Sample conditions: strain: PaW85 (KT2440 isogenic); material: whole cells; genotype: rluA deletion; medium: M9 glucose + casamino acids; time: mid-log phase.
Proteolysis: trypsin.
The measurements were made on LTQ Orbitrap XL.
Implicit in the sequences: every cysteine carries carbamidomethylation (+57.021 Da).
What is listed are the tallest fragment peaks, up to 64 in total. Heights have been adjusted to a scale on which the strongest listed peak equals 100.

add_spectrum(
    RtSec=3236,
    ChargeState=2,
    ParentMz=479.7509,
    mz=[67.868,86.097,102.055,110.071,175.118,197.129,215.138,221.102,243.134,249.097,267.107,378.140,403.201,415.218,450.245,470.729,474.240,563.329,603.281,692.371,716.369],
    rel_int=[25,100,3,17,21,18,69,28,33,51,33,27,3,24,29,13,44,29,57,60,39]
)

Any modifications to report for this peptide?
The answer is no.

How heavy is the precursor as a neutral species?
In daltons, 957.487, from (m/z − 1.00728) × 2.

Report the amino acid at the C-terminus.
R, arginine.

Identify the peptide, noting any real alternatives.
ELLEANNR
Confidence: 99%
Competing matches: none

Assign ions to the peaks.
86.097: Imm-L/I
102.055: a1
175.118: y1
215.138: a2
243.134: b2
403.201: y3
474.240: y4
603.281: y5
716.369: y6